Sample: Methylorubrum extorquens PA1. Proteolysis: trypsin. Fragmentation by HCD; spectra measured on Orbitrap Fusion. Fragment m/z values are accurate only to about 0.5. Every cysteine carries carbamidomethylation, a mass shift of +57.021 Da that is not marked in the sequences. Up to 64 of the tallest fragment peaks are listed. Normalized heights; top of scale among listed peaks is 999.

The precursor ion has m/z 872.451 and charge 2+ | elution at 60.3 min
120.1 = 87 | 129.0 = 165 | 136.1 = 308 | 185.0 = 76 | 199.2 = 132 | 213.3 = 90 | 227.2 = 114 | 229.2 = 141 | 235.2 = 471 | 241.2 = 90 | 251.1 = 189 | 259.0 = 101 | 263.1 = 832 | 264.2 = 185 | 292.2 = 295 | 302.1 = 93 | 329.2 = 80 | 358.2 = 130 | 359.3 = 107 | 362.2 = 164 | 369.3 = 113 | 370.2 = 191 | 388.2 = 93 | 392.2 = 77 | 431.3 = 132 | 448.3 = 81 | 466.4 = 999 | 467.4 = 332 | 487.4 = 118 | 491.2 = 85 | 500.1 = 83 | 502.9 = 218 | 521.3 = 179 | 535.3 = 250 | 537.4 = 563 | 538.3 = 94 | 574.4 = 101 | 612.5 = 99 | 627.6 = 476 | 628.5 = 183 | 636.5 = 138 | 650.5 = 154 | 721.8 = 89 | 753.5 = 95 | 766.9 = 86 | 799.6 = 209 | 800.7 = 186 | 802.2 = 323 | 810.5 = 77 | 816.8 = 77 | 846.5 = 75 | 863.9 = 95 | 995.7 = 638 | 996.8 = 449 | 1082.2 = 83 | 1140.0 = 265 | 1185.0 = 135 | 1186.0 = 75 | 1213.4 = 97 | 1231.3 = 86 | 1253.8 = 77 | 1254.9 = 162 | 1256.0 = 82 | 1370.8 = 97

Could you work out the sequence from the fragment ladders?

Precursor record: m/z 872.451 | charge 2+ | neutral mass 1742.887 Da.

y ladder, read from the C-terminal end, beginning with water plus a proton (19.018):
y? 369.3: +350.3 = a gap, left open
y? 466.4: +97.1 = P
y? 537.4: +71.0 = A
y? 636.5: +99.1 = V
y? 799.6: +163.1 = Y
y? 995.7: +196.1 = a gap that could be P + V
y? 1253.8: +258.1 = possibly E + E
From the last y ion to the whole peptide (MH+): 490.1 = a gap, left open

The b ions, taken from the N-terminus, build up from a proton (1.007):
b2 263.1: +262.1 = a gap that could be D + F, or D + M(+15.99), or M + M, or V + Y
b3 362.2: +99.1 = V
b4 491.2: +129.0 = E
b? 846.5: +355.3 = a gap, left open

Between the cleavages of b 846.5 and y 995.7, by the precursor mass: 97.3 = P
Between the cleavages of b 846.5 and y 799.6, by the precursor mass: 98.8 = V

Result: [262.1 Da]VE[258.1 Da]PVYVAP[350.3 Da], incomplete where a mass is shown.

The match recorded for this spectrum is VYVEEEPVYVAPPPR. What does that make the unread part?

- VY: calculated 262.132, observed 262.1
- EE: calculated 258.085, observed 258.1
- PPR: calculated 350.207, observed 350.3
Peptide mass: 1742.888 Da (calculated).

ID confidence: firm, 99%
Ion assignments:
136.1	Y immonium
235.2	a2
263.1	b2
362.2	b3
369.3	y3
448.3	y4-H2O
466.4	y4
467.4	y4 isotope
491.2	b4
537.4	y5
538.3	y5 isotope
627.6	y11++
636.5	y6
799.6	y7
846.5	b7
995.7	y9
996.8	y9 isotope
1253.8	y11